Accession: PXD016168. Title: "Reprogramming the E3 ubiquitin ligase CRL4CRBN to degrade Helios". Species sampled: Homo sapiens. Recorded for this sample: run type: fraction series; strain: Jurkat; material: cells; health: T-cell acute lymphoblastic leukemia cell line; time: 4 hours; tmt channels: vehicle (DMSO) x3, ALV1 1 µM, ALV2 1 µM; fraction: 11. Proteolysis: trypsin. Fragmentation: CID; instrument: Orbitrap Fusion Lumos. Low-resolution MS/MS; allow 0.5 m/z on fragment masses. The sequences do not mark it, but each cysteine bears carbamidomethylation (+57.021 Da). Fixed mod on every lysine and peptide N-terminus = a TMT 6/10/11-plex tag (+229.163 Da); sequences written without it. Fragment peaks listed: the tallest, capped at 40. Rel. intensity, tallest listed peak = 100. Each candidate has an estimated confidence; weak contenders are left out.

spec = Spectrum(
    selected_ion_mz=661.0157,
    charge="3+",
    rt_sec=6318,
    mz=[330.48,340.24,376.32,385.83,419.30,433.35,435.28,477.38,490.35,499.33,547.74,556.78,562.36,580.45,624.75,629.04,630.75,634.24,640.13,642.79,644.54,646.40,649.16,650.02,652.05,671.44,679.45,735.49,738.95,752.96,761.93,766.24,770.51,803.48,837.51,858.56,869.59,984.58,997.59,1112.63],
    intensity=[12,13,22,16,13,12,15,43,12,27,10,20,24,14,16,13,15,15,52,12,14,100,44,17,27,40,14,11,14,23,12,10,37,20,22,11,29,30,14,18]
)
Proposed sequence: no peptide assigned
Observed mass: 1980.025 Da